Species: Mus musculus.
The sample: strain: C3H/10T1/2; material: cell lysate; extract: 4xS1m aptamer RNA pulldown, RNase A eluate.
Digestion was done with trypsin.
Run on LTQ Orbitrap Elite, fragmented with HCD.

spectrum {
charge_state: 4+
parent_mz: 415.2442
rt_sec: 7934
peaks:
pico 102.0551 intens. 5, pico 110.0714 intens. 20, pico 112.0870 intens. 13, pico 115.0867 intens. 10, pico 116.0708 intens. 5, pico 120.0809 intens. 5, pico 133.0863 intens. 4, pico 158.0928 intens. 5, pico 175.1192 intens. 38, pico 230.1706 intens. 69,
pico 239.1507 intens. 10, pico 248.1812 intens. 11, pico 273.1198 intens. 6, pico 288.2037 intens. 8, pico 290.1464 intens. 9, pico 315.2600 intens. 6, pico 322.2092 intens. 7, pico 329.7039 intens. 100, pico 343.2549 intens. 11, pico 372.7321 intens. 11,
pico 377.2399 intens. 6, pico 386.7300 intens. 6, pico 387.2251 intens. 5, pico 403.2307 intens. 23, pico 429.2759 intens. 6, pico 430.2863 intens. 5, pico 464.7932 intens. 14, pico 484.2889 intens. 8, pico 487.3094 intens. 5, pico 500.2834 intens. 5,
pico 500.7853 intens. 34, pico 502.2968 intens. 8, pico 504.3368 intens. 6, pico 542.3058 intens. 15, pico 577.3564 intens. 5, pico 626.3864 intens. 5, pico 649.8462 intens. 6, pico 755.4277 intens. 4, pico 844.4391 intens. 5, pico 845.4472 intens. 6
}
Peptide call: [+229.1629]-LSGREIDVRIDR, probability 0.50; else [+229.1629]-ISGREIDVRLDR, probability 0.50
Leucine and isoleucine cannot be told apart here.
Neutral mass: 1656.948 Da
Fragment ions (top candidate):
mz,ion
102.0551,imm E
112.0870,imm R-NH3
158.0928,y1-NH3
175.1192,y1
230.1706,tag ion
273.1198,y2-NH3
290.1464,y2
315.2600,a1
322.2092,b4^2
329.7039,y5^2
343.2549,b1
386.7300,b5^2
403.2307,y3
430.2863,b2
484.2889,internal-IDVR
487.3094,b3
500.7853,b7^2
542.3058,y4-NH3
626.3864,b4-NH3
649.8462,y11-NH3^2
755.4277,b5-NH3